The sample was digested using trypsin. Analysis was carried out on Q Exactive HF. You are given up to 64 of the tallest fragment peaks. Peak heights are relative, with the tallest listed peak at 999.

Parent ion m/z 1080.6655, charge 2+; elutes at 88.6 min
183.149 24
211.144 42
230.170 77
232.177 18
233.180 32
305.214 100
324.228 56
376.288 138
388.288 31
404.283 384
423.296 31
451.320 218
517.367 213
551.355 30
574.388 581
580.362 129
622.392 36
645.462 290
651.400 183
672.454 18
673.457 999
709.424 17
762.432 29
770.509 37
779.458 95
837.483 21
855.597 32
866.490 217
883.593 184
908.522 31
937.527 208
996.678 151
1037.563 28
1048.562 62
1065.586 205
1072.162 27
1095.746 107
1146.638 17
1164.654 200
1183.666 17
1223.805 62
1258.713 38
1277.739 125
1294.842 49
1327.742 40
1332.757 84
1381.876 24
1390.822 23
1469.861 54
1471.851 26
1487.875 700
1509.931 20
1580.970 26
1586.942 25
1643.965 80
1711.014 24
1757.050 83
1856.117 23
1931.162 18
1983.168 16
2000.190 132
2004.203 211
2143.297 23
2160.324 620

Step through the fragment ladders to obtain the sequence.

The uncharged mass of the precursor at m/z 1080.6655 (2+) is 2159.316 Da.

y ions: C-terminus first, starting mass water plus a proton (19.018):
y1 451.320: +432.302 = K(+304.21)
y2 580.362: +129.042 = E
y3 651.400: +71.038 = A
y4 779.458: +128.058 = Q
y5 866.490: +87.032 = S
y6 937.527: +71.037 = A
y7 1065.586: +128.059 = Q
y8 1164.654: +99.068 = V
y9 1277.739: +113.085 = L/I
y10 1390.822: +113.083 = L/I
y11 1487.875: +97.053 = P
y12 1586.942: +99.067 = V
y13 1643.965: +57.023 = G
y14 1757.050: +113.085 = L/I
From the last y ion to the whole peptide (MH+): 403.27 = V with the terminal +304.21

b series, N-terminal residue first, counted from a proton (1.007):
b1 404.283: +403.276 = V with the terminal +304.21
b2 517.367: +113.084 = L/I
b3 574.388: +57.021 = G
b4 673.457: +99.069 = V
b5 770.509: +97.052 = P
b6 883.593: +113.084 = L/I
b7 996.678: +113.085 = L/I
b8 1095.746: +99.068 = V
b9 1223.805: +128.059 = Q
b10 1294.842: +71.037 = A
b11 1381.876: +87.034 = S
b12 1509.931: +128.055 = Q
b13 1580.970: +71.039 = A
Last b ion to MH+ minus water: 561.34 = maybe E + K(+304.21); order not shown

The matching sequence is (+304.21)-VLGVPIIVQASQAEK(+304.21), which has a calculated mass of 2159.317 Da. Telling L from I takes more than these masses.

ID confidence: high
Identified fragments: 673.457 b4; 1487.875 y11; 2160.324 p; 574.388 b3; 404.283 b1; 645.462 a4; 451.320 y1; 866.490 y5; 517.367 b2; 937.527 y6; 1065.586 y7; 1164.654 y8; 883.593 b6; 651.400 y3; 996.678 b7; 376.288 a1; 580.362 y2; 1277.739 y9; 1095.746 b8; 305.214 whole tag; 779.458 y4; 1757.050 y14; 1643.965 y13; 1223.805 b9; 1048.562 y7-NH3; 324.228 int(PII); 1469.861 y11-H2O; 1294.842 b10; 211.144 int(PI); 770.509 b5; 622.392 int(PIIVQA); 855.597 a6; 423.296 int(VPII); 551.355 int(PIIVQ); 762.432 y4-NH3; 1072.162 p-NH3 2+; 1580.970 b13; 1586.942 y12; 183.149 int(PI-CO); 1381.876 b11; 1390.822 y10; 1509.931 b12; 1146.638 y8-H2O